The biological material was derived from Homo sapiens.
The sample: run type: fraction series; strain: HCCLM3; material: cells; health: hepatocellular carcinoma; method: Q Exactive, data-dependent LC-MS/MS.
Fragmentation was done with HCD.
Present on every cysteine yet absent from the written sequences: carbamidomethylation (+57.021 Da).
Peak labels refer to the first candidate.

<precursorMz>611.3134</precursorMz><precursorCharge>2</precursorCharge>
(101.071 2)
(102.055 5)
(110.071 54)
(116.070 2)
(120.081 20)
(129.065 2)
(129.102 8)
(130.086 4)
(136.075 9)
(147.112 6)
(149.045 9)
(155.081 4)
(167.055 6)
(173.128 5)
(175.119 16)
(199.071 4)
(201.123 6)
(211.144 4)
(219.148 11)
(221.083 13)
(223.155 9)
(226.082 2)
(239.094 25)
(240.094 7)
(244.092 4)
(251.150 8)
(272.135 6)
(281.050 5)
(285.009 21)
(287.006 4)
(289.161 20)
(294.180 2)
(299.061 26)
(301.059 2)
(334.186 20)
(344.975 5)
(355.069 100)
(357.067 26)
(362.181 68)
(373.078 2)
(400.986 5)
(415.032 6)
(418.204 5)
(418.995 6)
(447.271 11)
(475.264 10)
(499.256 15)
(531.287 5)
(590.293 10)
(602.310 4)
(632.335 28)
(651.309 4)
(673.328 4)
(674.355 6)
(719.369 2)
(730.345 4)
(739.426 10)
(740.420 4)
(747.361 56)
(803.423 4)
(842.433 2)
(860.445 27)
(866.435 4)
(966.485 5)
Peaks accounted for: y1 +R 175.119, y2 +N 289.161, y3 +E 418.204, y4 +L 531.287, y5 +T 632.335, y6 +D 747.361, y7 +I 860.445, y8^2+ +H 499.256, b3 +(pyro)-QLH 362.181, b4 +I 475.264, b5 +D 590.293, y2-17 272.135, y7-18 842.433, b6-18 673.328, a3 334.186, a4 447.271, precursor-18^2+ 602.310, internal LH-28 223.155, internal EN-18 226.082, internal EN 244.092, internal LH 251.150, immonium Q 101.071, immonium E 102.055, immonium H 110.071
Proposed sequence: (pyro)-QLHIDTLENR - 99%
Theoretical neutral mass: 1220.6150 Da | Cleavages seen: 8 of 9 | Source protein: Sorting nexin-16 (SNX16, P57768) | Location: 262-271 | Protein's organism: Homo sapiens